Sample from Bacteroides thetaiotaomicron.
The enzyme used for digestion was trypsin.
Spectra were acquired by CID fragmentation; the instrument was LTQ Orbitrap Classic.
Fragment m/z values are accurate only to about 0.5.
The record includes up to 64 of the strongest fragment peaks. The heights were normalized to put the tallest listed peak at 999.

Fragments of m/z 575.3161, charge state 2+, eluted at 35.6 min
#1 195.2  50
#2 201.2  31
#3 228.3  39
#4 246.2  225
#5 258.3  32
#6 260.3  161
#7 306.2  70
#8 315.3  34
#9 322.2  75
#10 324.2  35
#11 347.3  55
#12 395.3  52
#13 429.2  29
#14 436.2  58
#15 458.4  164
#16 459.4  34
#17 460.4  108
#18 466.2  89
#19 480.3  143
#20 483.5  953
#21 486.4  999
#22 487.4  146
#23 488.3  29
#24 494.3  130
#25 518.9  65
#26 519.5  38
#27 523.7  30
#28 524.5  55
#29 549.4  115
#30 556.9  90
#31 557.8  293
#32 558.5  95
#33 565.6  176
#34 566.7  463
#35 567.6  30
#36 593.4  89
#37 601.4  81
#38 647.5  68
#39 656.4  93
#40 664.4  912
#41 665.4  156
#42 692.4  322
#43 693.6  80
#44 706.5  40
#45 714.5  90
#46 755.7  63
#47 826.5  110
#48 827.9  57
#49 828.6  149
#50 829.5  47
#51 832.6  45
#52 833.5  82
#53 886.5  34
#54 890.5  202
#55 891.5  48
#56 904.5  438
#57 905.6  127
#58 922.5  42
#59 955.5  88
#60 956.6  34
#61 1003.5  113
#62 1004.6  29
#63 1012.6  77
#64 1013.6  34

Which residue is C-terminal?
K, lysine.

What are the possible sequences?
HGEAVVVPDVK, almost certain

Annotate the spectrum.
y2: 246.2
y4: 458.4
y6: 656.4
y7: 755.7
y8: 826.5
y9: 955.5
y10: 1012.6
b2: 195.2
b3: 324.2
b4: 395.3
b5: 494.3
b6: 593.4
b7: 692.4
b9: 904.5
b10: 1003.5
b3-H2O: 306.2
b9-H2O: 886.5
a7: 664.4
prec-H2O(2+): 566.7
y4 M+1: 459.4
b7 M+1: 693.6
b9 M+1: 905.6
y9 M+1: 956.6
b10 M+1: 1004.6
y10 M+1: 1013.6

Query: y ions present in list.
y2, y4, y6, y7, y8, y9 and y10.

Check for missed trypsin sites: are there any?
No.

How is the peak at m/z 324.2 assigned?
m/z: 324.2 | Ion: b3 | Description: the first 3 residues (HGE), charge 1+

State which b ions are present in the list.
b2, b3, b4, b5, b6, b7, b9 and b10.